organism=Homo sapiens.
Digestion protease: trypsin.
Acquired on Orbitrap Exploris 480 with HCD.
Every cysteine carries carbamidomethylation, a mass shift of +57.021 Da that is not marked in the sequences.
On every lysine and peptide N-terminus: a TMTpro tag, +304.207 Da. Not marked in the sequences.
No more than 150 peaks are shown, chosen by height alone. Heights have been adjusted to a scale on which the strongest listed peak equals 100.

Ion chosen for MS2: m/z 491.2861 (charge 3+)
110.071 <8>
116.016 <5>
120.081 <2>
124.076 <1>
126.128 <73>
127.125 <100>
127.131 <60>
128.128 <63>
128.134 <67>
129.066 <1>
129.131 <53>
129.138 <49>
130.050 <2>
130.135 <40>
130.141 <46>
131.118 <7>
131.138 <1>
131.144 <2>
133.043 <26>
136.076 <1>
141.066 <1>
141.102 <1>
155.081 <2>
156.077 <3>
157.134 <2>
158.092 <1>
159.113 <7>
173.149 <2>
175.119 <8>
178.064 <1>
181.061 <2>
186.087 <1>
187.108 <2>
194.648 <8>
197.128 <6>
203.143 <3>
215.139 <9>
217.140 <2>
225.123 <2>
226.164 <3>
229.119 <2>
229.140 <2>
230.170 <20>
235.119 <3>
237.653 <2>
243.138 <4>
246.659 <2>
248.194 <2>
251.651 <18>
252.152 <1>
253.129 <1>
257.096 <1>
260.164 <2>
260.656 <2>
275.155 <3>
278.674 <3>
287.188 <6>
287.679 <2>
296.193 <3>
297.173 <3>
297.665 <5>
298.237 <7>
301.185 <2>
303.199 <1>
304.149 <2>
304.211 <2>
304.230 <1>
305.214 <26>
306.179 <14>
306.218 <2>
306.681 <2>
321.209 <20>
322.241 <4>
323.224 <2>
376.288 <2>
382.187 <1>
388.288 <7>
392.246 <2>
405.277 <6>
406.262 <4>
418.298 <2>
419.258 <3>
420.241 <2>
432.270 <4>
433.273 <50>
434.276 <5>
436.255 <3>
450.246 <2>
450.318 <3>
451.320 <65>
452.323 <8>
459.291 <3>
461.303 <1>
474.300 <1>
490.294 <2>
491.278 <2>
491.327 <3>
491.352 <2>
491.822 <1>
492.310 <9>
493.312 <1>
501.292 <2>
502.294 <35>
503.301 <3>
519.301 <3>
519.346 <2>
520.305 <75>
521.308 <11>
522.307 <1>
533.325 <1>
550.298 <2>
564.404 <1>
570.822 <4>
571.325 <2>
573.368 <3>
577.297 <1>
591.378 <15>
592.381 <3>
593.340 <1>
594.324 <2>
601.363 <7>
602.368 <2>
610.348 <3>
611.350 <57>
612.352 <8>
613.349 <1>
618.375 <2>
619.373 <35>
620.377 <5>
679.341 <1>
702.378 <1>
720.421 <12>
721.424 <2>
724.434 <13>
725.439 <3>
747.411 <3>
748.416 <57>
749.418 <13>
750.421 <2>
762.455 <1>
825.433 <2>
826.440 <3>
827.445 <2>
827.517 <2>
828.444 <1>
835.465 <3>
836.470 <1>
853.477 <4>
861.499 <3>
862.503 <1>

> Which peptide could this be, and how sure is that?
QSVELCK
How sure: 99%
Competing matches: nothing close

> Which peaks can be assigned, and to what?
126.13 -> reporter ion | 127.13 -> reporter ion | 127.13 -> reporter ion | 128.13 -> reporter ion | 128.13 -> reporter ion | 129.13 -> reporter ion | 129.14 -> reporter ion | 130.14 -> reporter ion | 130.14 -> reporter ion | 131.14 -> reporter ion | 131.14 -> reporter ion | 133.04 -> Imm-C(cam) | 159.11 -> internal-SV-CO | 187.11 -> internal-SV | 226.16 -> y1++ | 229.12 -> internal-VE | 297.67 -> y2-NH3++ | 305.21 -> whole tag | 306.18 -> y2++ | 306.22 -> whole tag isotope | 306.68 -> y2++ isotope | 405.28 -> a1 | 433.27 -> b1 | 434.28 -> b1 isotope | 451.32 -> y1 | 452.32 -> y1 isotope | 502.29 -> b2-H2O | 503.30 -> b2-H2O isotope | 520.31 -> b2 | 521.31 -> b2 isotope | 522.31 -> b2 2nd isotope | 591.38 -> a3 | 592.38 -> a3 isotope | 593.34 -> y2-H2O | 594.32 -> y2-NH3 | 601.36 -> b3-H2O | 602.37 -> b3-H2O isotope | 611.35 -> y2 | 612.35 -> y2 isotope | 619.37 -> b3 | 620.38 -> b3 isotope | 720.42 -> a4 | 721.42 -> a4 isotope | 724.43 -> y3 | 725.44 -> y3 isotope | 748.42 -> b4 | 749.42 -> b4 isotope | 750.42 -> b4 2nd isotope | 835.47 -> y4-H2O | 836.47 -> y4-H2O isotope | 853.48 -> y4 | 861.50 -> b5 | 862.50 -> b5 isotope

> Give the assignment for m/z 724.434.
mz=724.434; ion=y3; description=the last 3 residues (LCK), charge 1+